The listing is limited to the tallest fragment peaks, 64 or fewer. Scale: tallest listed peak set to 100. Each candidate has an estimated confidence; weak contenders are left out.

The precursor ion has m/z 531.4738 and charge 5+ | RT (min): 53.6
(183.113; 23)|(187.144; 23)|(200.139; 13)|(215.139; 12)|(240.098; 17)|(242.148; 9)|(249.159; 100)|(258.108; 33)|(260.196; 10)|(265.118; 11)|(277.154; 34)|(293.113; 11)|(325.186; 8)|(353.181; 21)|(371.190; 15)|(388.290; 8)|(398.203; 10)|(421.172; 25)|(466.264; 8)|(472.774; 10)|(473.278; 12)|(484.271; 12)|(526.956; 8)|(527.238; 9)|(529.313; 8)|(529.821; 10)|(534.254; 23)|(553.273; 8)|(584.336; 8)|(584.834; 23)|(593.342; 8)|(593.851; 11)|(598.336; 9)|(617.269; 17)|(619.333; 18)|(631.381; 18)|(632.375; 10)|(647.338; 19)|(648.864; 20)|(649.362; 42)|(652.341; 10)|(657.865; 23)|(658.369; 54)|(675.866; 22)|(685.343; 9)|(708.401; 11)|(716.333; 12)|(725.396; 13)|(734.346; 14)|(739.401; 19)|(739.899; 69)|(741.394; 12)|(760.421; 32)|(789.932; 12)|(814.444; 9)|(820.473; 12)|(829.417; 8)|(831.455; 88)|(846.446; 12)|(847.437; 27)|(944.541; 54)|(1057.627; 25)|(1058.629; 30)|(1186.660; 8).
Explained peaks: 200.139 (a2) | 398.203 (b4-H2O) | 526.956 (y13³⁺) | 527.238 (b5-H2O) | 553.273 (y5-CH4SO) | 598.336 (y15³⁺) | 617.269 (y5) | 652.341 (y6-CH4SO) | 716.333 (y6) | 789.932 (y13²⁺) | 829.417 (y7)
ID: QVSTENDSTLVHRFPLLVGHM[+15.9949]EK (tentative)
Precursor neutral mass: 2652.333 Da
Likely co-fragmented peptide: LYEQILAENEKLK (3+, m/z 530.96): 260.196 (y2) | 277.154 (b2) | 388.290 (y3) | 534.254 (b4) | 647.338 (b5) | 760.421 (b6) | 831.455 (b7) | 944.541 (y8) | 1057.627 (y9)

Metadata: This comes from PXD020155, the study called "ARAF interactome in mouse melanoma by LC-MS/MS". Material from Mus musculus was analysed. The sample: strain: NRAS-mutated mouse melanoma cells; material: cultured melanoma cells; medium: HAM F-12 with 10% fetal bovine serum; extract: anti-ARAF immunoprecipitation, on-bead tryptic digest. Proteins were digested with trypsin. Fragmentation by HCD; spectra measured on Q Exactive HF-X.